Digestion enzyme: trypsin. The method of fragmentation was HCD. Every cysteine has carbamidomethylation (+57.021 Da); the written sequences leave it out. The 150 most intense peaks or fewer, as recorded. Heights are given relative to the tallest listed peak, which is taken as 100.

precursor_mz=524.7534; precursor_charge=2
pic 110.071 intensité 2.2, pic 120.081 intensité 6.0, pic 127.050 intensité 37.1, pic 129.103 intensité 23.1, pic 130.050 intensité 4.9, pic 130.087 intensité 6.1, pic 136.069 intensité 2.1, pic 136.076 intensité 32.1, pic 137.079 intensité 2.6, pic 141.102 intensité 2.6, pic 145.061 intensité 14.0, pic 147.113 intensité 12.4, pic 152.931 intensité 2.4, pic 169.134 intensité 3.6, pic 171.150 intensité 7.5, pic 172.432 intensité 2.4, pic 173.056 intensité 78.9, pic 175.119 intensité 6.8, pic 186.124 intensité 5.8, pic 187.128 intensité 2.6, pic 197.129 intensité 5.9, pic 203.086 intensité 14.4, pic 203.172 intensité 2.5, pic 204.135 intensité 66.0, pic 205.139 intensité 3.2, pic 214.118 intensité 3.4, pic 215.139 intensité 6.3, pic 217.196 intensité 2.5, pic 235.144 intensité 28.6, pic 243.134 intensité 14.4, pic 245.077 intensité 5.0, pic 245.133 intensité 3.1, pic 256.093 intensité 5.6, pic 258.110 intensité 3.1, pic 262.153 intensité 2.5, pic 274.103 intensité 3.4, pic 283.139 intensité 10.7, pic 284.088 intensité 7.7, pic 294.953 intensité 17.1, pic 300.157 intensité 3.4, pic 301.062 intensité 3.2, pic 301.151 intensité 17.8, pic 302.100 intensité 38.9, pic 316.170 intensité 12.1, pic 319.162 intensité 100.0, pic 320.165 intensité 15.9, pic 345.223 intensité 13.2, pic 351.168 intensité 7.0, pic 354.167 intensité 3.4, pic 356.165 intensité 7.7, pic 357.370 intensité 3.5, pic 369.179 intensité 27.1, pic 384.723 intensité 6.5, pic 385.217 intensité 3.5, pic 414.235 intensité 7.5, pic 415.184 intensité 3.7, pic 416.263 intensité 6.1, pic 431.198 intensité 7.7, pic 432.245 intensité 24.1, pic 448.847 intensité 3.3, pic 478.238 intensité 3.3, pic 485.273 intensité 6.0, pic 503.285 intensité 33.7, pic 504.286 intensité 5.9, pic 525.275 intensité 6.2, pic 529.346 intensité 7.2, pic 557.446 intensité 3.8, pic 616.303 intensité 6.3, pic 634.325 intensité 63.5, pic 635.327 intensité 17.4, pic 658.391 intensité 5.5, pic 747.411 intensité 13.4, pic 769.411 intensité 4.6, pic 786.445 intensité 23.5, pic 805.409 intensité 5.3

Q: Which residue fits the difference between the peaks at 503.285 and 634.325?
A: Difference 131.040, in line with methionine (M) (residue mass 131.040).

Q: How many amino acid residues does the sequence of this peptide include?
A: It contains 10 residues.

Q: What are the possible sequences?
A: GDEIMAIN[+0.9840]GK - 99%

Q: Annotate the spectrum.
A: 129.103 is y1-H2O, 130.087 is y1-NH3, 145.061 is a2, 147.113 is y1, 173.056 is b2, 186.124 is y2-H2O, 203.086 is int MA, 204.135 is y2, 205.139 is y2 iso1, 215.139 is int EI-CO, 243.134 is int EI, 245.077 is int DE, 245.133 is int IM, 274.103 is a3, 284.088 is b3-H2O, 300.157 is int AIN[+0.9840], 301.151 is y3-H2O, 302.100 is b3, 316.170 is int IMA, 319.162 is y3, 320.165 is y3 iso1, 414.235 is y4-H2O, 415.184 is b4, 431.198 is int MAIN[+0.9840], 432.245 is y4, 503.285 is y5, 504.286 is y5 iso1, 634.325 is y6, 635.327 is y6 iso1, 747.411 is y7

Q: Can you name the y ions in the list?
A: y1, y2, y3, y4, y5, y6 and y7.

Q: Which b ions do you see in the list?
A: b2, b3 and b4.

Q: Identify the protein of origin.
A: Harmonin (USH1C, Q9Y6N9), residues 499 to 508.